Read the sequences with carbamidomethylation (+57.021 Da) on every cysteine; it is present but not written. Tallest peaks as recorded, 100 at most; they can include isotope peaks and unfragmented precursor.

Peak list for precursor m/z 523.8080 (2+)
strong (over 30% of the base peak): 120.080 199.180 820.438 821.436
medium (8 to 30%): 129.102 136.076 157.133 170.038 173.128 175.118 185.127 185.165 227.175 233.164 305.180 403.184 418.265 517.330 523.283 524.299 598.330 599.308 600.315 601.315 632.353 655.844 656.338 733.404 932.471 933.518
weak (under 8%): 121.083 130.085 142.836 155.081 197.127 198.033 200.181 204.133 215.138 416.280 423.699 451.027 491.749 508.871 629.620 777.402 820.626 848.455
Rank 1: LISTDVLTGK, 0.99
Chemical formula: C46H83N11O16 | Calculated mass: 1045.6019 Da | Backbone bonds with an ion: 8 of 9 | Source protein: Inositol hexakisphosphate and diphosphoinositol-pentakisphosphate kinase (F46F11.1, P91309) | Position in protein: 1189-1198 | Protein's organism: Caenorhabditis elegans | Neutral mass: 1045.601 Da | Order not fixed by the main ion series: G9-K10
Annotation:
mz,ion
129.102,y1-H2O+
130.085,y1-NH3+
197.127,int LT-H2O
199.180,a2+
200.181,a2+ M+1
204.133,y2+
215.138,int LT
227.175,b2+
305.180,y3+
418.265,y4+
517.330,y5+
632.353,y6+
733.404,y7+
820.438,y8+
821.436,y8+ M+1
933.518,y9+

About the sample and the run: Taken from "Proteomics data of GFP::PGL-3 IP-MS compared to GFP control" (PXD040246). Taxonomy: Caenorhabditis elegans. Recorded for this sample: material: embryos; treatment: heat stress (26 °C); extract: GFP-Trap immunoprecipitation. Protease for the digest: trypsin. Mass spectrometer: Orbitrap Exploris 480. Fragmentation method: HCD.